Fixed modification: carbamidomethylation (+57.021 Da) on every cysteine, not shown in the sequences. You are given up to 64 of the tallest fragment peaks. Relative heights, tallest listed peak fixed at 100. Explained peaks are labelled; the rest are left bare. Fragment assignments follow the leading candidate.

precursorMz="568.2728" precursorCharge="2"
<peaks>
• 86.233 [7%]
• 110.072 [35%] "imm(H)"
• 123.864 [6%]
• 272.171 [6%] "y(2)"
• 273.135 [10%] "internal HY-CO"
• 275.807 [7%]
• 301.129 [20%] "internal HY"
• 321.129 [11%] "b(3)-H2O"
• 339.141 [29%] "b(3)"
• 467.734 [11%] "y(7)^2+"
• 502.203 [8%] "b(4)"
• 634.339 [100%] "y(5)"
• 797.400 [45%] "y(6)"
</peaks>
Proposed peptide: NSHYPQHPR
Chance of being right: 0.99
Alternatives: n/a
Modified residues: none
Precursor error: -0.7 ppm
Intensity explained: 93%
Cleavages seen: 4 of 8
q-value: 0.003
Observed mass: 1134.531 Da
Order not fixed by the main ion series: N1-S2, P5-H7, P8-R9

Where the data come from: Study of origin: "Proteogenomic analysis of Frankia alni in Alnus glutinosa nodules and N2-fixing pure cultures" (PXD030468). The sample: organism: Frankia alni; strain: ACN14a. Proteins were subjected to digestion with trypsin. The instrument was Q Exactive HF.